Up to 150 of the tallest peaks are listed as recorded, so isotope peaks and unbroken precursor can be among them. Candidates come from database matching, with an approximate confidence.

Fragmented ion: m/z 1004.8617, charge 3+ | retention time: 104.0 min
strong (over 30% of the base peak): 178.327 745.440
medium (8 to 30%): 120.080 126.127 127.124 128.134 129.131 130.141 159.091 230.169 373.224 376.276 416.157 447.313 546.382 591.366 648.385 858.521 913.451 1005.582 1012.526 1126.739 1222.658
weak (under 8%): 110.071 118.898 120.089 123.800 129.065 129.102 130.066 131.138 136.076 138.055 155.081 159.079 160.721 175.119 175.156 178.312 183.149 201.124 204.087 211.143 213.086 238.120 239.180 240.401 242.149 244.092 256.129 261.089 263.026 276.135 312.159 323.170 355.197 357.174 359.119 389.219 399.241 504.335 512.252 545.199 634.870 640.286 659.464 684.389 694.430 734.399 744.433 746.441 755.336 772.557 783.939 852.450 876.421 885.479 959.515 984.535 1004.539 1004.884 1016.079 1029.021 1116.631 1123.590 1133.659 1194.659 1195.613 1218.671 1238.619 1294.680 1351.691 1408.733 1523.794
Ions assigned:
  376.276 y1
  504.335 y2
  591.366 y3
  648.385 y4
  745.440 y5
  373.224 y5^2+
  858.521 y6
  1133.659 y8
  416.157 b3
  913.451 b7
  1012.526 b8
  1222.658 b10
  1408.733 b11
  1116.631 y8-NH3
  1194.659 a10
  155.081 internal-PG
  183.149 internal-PI-CO
  211.143 internal-PI
  242.149 internal-IQ
  244.092 internal-DQ
  276.135 internal-QF
  355.197 internal-LPGS
  357.174 internal-QDI
  359.119 internal-DQD
  389.219 internal-IQF
  512.252 internal-PIWD
  545.199 internal-WDQD
  755.336 internal-PIWDQD
  120.080 immonium F
  159.091 immonium W
  230.169 whole tag
  126.127 reporter
  127.124 reporter
  128.134 reporter
  129.131 reporter
  130.141 reporter
  131.138 reporter
  746.441 y5 iso1
Sequence: NDWLDLRVPIWDQDIQFLPGSQK(+229.16)
Probability correct: 0.99
PTMs: a TMT 6/10/11-plex tag on K23
Molecular formula: C136[13C]4H211N34[15N]O39
Calculated mass: 3011.5708 Da
Cleavages seen: 12 of 22
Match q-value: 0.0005
Taxon: Homo sapiens
Observed mass: 3011.563 Da
Residues whose order the peaks leave open: N1-W3, L4-R7, P9-I10, D12-I15, Q16-F17

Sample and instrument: In terms of species, the sample is from Homo sapiens. Experimental condition: material: cultured cells. For digestion, trypsin was used. Instrument used: Orbitrap Fusion Lumos. Fragmentation used: HCD.